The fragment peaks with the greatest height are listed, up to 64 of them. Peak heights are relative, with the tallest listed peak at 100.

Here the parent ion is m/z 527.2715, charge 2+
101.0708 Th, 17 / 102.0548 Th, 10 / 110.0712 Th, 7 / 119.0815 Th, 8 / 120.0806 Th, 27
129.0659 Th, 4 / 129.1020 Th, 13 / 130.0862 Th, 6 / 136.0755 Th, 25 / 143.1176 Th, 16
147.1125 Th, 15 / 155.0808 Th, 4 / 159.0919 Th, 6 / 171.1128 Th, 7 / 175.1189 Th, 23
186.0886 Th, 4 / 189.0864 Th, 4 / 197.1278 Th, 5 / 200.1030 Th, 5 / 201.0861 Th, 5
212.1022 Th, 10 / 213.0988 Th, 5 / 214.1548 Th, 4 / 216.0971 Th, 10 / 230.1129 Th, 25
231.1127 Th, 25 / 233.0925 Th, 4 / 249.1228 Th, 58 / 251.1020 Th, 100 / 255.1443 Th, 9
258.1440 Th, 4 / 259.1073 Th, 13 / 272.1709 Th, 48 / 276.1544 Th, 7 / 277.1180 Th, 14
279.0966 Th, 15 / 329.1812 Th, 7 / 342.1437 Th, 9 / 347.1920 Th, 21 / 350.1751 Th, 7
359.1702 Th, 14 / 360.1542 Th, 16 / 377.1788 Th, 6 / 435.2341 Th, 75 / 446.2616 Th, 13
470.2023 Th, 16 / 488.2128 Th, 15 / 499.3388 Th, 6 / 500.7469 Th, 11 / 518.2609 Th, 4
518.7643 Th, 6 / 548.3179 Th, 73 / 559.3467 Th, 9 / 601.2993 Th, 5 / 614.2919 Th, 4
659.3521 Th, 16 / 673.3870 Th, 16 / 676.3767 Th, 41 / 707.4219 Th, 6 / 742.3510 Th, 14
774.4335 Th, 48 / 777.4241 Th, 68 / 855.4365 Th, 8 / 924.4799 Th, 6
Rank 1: EFTQIYPR
ID confidence: 0.99
Formula: C49H72N12O14; Monoisotopic mass: 1052.5291 Da; Precursor error: -0.6 ppm; Matched intensity: 55%; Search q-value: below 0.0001; Neutral mass: 1052.528 Da
Fragment matches:
101.0708 Th, 17 [imm Q] / 102.0548 Th, 10 [a1] / 110.0712 Th, 7 [unassigned] / 119.0815 Th, 8 [unassigned] / 120.0806 Th, 27 [imm F]
129.0659 Th, 4 [unassigned] / 129.1020 Th, 13 [unassigned] / 130.0862 Th, 6 [unassigned] / 136.0755 Th, 25 [imm Y] / 143.1176 Th, 16 [unassigned]
147.1125 Th, 15 [unassigned] / 155.0808 Th, 4 [unassigned] / 159.0919 Th, 6 [unassigned] / 171.1128 Th, 7 [unassigned] / 175.1189 Th, 23 [y1]
186.0886 Th, 4 [unassigned] / 189.0864 Th, 4 [unassigned] / 197.1278 Th, 5 [unassigned] / 200.1030 Th, 5 [unassigned] / 201.0861 Th, 5 [unassigned]
212.1022 Th, 10 [internal-TQ-H2O] / 213.0988 Th, 5 [unassigned] / 214.1548 Th, 4 [unassigned] / 216.0971 Th, 10 [unassigned] / 230.1129 Th, 25 [internal-TQ]
231.1127 Th, 25 [unassigned] / 233.0925 Th, 4 [unassigned] / 249.1228 Th, 58 [a2] / 251.1020 Th, 100 [unassigned] / 255.1443 Th, 9 [y2-NH3]
258.1440 Th, 4 [unassigned] / 259.1073 Th, 13 [b2-H2O] / 272.1709 Th, 48 [y2] / 276.1544 Th, 7 [unassigned] / 277.1180 Th, 14 [b2]
279.0966 Th, 15 [unassigned] / 329.1812 Th, 7 [unassigned] / 342.1437 Th, 9 [unassigned] / 347.1920 Th, 21 [unassigned] / 350.1751 Th, 7 [unassigned]
359.1702 Th, 14 [internal-FTQ-H2O] / 360.1542 Th, 16 [b3-H2O] / 377.1788 Th, 6 [internal-FTQ] / 435.2341 Th, 75 [y3] / 446.2616 Th, 13 [unassigned]
470.2023 Th, 16 [unassigned] / 488.2128 Th, 15 [b4-H2O] / 499.3388 Th, 6 [unassigned] / 500.7469 Th, 11 [unassigned] / 518.2609 Th, 4 [p-H2O 2+]
518.7643 Th, 6 [unassigned] / 548.3179 Th, 73 [y4] / 559.3467 Th, 9 [unassigned] / 601.2993 Th, 5 [b5-H2O] / 614.2919 Th, 4 [unassigned]
659.3521 Th, 16 [y5-NH3] / 673.3870 Th, 16 [unassigned] / 676.3767 Th, 41 [y5] / 707.4219 Th, 6 [unassigned] / 742.3510 Th, 14 [unassigned]
774.4335 Th, 48 [unassigned] / 777.4241 Th, 68 [y6] / 855.4365 Th, 8 [unassigned] / 924.4799 Th, 6 [unassigned]
Likely interfering peptide: DYTNLVAEK (2+, m/z 526.77): y1 147.11, y2 276.15, b2 279.10, y3 347.19, y4 446.26, y5 559.35, y6 673.39, y7 774.43

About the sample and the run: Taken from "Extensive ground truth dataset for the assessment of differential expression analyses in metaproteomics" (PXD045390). Proteolytic enzyme: trypsin. Instrument used: Orbitrap Exploris 480. Fragmentation used: HCD.